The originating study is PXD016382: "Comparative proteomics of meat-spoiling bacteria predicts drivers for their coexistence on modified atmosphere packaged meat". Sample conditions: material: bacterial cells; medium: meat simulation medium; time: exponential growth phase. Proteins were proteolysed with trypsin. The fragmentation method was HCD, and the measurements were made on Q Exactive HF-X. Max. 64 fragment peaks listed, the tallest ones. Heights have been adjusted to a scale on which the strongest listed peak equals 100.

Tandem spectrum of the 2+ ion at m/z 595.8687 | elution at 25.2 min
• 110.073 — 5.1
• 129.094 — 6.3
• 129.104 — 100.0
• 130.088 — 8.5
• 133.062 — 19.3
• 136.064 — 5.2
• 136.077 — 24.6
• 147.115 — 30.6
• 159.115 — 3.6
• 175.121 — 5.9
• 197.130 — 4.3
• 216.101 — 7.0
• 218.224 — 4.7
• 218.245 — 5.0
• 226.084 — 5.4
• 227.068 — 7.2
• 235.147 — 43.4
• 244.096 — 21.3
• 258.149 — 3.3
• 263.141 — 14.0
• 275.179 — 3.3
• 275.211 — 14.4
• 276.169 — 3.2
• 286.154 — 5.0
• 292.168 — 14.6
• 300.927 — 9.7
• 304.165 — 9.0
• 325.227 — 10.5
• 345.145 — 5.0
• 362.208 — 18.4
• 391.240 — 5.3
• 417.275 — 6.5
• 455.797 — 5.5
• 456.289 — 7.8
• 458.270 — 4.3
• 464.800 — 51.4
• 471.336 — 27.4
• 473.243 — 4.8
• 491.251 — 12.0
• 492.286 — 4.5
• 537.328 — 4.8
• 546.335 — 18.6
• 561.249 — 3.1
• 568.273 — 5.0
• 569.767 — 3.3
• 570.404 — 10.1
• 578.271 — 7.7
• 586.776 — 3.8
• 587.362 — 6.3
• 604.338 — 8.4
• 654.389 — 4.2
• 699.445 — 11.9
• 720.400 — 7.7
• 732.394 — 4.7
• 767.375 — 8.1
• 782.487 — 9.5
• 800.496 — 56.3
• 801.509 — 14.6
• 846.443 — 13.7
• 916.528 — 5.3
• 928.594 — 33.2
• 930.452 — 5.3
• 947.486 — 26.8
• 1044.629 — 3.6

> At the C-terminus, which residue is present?
Lysine, symbol K.

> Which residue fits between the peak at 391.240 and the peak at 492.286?
The observed gap, 101.046, agrees with the residue mass of threonine (T), 101.048.

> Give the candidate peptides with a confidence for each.
#1 VYKTEVPVKK | almost certain, 99%

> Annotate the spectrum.
m/z 147.115: y1
m/z 275.211: y2
m/z 471.336: y4
m/z 570.404: y5
m/z 699.445: y6
m/z 800.496: y7
m/z 928.594: y8
m/z 464.800: y8++
m/z 546.335: y9++
m/z 263.141: b2
m/z 391.240: b3
m/z 492.286: b4
m/z 720.400: b6
m/z 916.528: b8
m/z 1044.629: b9
m/z 129.104: y1-H2O
m/z 130.088: y1-NH3
m/z 782.487: y7-H2O
m/z 455.797: y8-H2O++
m/z 456.289: y8-NH3++
m/z 537.328: y9-H2O++
m/z 235.147: a2
m/z 587.362: precursor-NH3++
m/z 197.130: internal VP
m/z 292.168: internal YK
m/z 325.227: internal PVK
m/z 136.077: Y immonium
Probably co-isolated: DQTNQLESQK (2+), giving b2 244.096, b3 345.145, y3 362.208, y4 491.251, y5 604.338, y6 732.394, y7 846.443, y8 947.486